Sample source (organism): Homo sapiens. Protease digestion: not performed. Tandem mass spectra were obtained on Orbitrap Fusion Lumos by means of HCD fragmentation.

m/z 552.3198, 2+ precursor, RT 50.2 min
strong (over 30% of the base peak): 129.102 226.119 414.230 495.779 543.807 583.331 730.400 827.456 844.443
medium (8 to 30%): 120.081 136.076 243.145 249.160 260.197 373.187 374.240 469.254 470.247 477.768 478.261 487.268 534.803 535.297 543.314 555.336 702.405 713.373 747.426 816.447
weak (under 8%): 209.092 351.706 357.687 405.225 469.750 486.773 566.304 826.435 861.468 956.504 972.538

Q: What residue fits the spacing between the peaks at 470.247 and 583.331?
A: The gap comes to 113.084. The residue that fits is leucine or isoleucine (L/I), residue mass 113.084.

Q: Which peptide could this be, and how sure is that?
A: QRANLFNKL (firm)

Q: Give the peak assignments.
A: 730.400 -> b6 | 844.443 -> b7 | 543.807 -> p-NH3 2+ | 583.331 -> b5 | 260.197 -> y2 | 543.314 -> p-H2O 2+ | 120.081 -> immonium F | 702.405 -> a6 | 243.145 -> int NK | 555.336 -> a5 | 470.247 -> b4 | 478.261 -> b8-NH3 2+ | 816.447 -> a7 | 713.373 -> b6-NH3 | 374.240 -> y3 | 477.768 -> b8-H2O 2+ | 566.304 -> b5-NH3 | 486.773 -> b8 2+ | 826.435 -> b7-H2O | 972.538 -> b8

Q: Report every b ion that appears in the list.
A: b4, b5, b6, b7 and b8.

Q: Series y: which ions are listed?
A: y2 and y3.

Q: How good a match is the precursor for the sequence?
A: Calculated m/z: 552.3196; error: +0.3 ppm.